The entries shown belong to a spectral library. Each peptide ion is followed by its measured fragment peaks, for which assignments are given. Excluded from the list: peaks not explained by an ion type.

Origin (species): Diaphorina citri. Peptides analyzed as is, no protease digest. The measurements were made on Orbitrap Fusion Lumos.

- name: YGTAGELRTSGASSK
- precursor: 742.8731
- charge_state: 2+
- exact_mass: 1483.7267
# mass,Rel. Int.,Ion
129.102,1000,y1-H2O
130.088,236,y1-NH3
136.076,705,immonium Y
147.113,479,y1
216.137,133,y2-H2O
221.092,615,b2
234.145,538,y2
304.130,153,b3-H2O
321.182,379,y3
322.144,332,b3
582.315,346,y12++
632.835,306,y13++
633.332,471,y13++ 13C
661.343,520,y14++
733.870,958,precursor-H2O++
906.513,338,y9
1092.576,699,y11
1163.597,478,y12
1164.579,466,b12
1251.617,294,b13
1338.638,228,b14
END
Posterior probability: 99%

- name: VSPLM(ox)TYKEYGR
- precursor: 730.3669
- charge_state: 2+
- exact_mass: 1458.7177
# mass,Rel. Int.,Ion
102.055,64,immonium E
136.075,172,immonium Y
159.112,58,a2
169.096,55,b2-H2O
183.148,158,int(PL-CO)
187.107,85,b2
211.143,97,int(PL)
266.151,67,b3-H2O
358.178,80,int(PLM(ox))
395.203,115,y3
500.249,93,y8-CH4SO++
524.243,103,y4
532.245,140,y8++
588.788,115,y9++
605.315,626,y10-CH4SO++
628.307,85,y10-H2O++
637.315,1000,y10++
648.833,166,y11-CH4SO++
652.341,114,y5
671.821,54,y11-H2O++
680.833,272,y11++
698.367,172,precursor-CH4SO++
721.363,88,precursor-H2O++
721.866,98,precursor-H2O++ 13C
815.402,139,y6
916.450,250,y7
1209.615,63,y10-CH4SO
END
Posterior probability: 99%

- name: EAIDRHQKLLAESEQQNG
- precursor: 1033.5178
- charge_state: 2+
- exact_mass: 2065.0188
# mass,Rel. Int.,Ion
300.130,87,y3-H2O
318.140,103,y3
585.299,112,b5
702.882,95,b12++
722.357,189,b6
746.403,81,b13++
801.918,69,b14-H2O++
810.915,183,b14++
819.424,254,y14++
850.413,305,b7
865.940,77,b15-H2O++
866.438,203,b15-NH3++
874.940,352,b15++
929.967,185,b16-H2O++
938.979,282,b16++
978.505,318,b8
995.997,181,b17++
1024.512,551,precursor-H2O++
1025.010,1000,precursor-NH3++
1091.602,223,b9
1204.683,316,b10
1275.717,185,b11
1404.745,226,b12
1620.839,88,b14
END
Posterior probability: 99%

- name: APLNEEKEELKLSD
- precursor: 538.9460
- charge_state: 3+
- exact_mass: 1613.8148
# mass,Rel. Int.,Ion
102.055,68,immonium E
141.102,239,a2
169.097,185,b2
221.076,119,y2
334.159,65,y3
462.257,74,y4
515.266,1000,y13+++
575.342,69,y5
667.328,297,y11++
704.381,63,y6
715.357,57,y12-NH3++
723.870,408,y12++
772.397,182,y13++
END
Posterior probability: 99%